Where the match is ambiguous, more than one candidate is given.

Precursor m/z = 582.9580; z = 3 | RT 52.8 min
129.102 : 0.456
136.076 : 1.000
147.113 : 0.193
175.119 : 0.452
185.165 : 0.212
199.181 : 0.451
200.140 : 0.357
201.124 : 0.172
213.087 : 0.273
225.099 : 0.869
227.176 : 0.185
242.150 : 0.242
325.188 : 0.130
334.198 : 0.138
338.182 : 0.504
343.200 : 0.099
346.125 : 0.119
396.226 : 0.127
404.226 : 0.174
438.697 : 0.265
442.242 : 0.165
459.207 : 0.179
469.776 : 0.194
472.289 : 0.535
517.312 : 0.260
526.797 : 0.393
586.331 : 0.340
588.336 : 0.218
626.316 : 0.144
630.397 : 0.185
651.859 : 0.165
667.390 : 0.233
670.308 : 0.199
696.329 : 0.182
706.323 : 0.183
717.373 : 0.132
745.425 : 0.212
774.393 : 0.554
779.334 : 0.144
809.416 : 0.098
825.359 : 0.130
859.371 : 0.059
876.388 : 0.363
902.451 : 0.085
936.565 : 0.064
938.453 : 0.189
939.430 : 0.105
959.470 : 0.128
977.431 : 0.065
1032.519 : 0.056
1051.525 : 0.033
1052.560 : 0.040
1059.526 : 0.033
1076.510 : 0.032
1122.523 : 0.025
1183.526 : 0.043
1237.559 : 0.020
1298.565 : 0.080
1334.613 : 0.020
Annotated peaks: 147.113 = y1 +K, 779.334 = y7, 876.388 = y8 +P, 438.697 = y8^2, 977.431 = y9 +T, 1076.510 = y10 +V, 201.124 = b2 +LS, 459.207 = b4 +EE, 129.102 = y1-18, 859.371 = y8-17
Shortlist:
  LSEEIVVTPNQDSGMK - 90%
Mods: none | Molecular formula: C73H123N19O28S | Mass error: +0.9 ppm | Source protein: Zinc finger CCCH domain-containing protein 14 (Zc3h14, Q8BJ05) | Residues whose order the peaks leave open: L1-S2, I5-V6, N10-M15

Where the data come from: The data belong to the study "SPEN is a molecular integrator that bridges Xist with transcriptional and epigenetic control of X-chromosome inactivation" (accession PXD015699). The sample originates from Mus musculus. Sample details: material: nuclear extract; extract: GFP-trap immunoprecipitate. Digestion: trypsin. MS2 spectra: HCD, acquired on Q Exactive HF-X.